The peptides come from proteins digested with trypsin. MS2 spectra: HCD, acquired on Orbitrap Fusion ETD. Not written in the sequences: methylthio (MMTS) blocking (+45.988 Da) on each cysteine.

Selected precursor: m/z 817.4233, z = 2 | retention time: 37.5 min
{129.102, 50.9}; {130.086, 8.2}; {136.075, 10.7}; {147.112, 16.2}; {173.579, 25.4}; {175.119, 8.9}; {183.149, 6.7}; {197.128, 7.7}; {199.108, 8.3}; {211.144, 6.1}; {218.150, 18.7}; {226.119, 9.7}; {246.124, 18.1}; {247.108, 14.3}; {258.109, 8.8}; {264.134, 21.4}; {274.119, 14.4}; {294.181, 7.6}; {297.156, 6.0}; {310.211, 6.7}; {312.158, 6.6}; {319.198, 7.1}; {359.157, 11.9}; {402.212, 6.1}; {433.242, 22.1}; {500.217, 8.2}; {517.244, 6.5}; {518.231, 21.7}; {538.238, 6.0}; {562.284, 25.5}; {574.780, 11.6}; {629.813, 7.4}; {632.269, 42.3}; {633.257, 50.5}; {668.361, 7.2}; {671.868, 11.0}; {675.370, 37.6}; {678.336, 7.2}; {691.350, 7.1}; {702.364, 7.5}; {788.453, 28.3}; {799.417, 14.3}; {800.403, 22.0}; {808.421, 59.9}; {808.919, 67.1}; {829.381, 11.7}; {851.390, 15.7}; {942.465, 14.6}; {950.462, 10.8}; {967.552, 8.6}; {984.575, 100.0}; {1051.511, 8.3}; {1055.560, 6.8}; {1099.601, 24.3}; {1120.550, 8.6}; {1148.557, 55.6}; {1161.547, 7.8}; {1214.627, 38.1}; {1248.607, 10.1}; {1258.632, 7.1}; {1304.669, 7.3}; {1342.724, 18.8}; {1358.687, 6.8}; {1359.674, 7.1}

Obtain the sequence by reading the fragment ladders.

Precursor: m/z 817.4233; charge: 2+; neutral mass: 1632.832 Da.

With water plus a proton (19.018) as the starting point, the y ladder from the C-terminus reads:
y1 147.112: +128.094 = K
y2 218.150: +71.038 = A
y3 319.198: +101.048 = T
y4 433.242: +114.044 = N
y5 562.284: +129.042 = E
y6 675.370: +113.086 = L/I
y7 788.453: +113.083 = L/I
y9 984.575: +196.122 = a gap that could be P + V
y10 1099.601: +115.026 = D
y11 1214.627: +115.026 = D
y12 1342.724: +128.097 = K
Step from the final y ion to the whole peptide (MH+): 291.12 = a gap that could be Q + Y

From these steps alone: [291.12 Da]KDD[196.122 Da]LLENTAK. Read L as L or I.

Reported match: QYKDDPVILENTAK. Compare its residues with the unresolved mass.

- QY: calculated 291.122, observed 291.12
- PV: calculated 196.121, observed 196.122
Peptide mass: 1632.836 Da (calculated).

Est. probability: 0.99
Assigned peaks: y1 at 147.11; y2 at 218.15; y3 at 319.20; y4 at 433.24; y5 at 562.28; y6 at 675.37; y7 at 788.45; y9 at 984.58; y10 at 1099.60; y11 at 1214.63; y12 at 1342.72; y12²⁺ at 671.87; y1-H2O at 129.10; y1-NH3 at 130.09; y9-NH3 at 967.55; b2-H2O at 274.12; b3-H2O at 402.21; b4-H2O at 517.24; b4-NH3 at 518.23; b5-H2O at 632.27; b5-NH3 at 633.26; b7-NH3 at 829.38; b8-NH3 at 942.47; a2 at 264.13; precursor-H2O²⁺ at 808.42; precursor-NH3²⁺ at 808.92; int(PV) at 197.13; int(PVI) at 310.21; int(DPV) at 312.16; int(KDD) at 359.16; imm Y at 136.08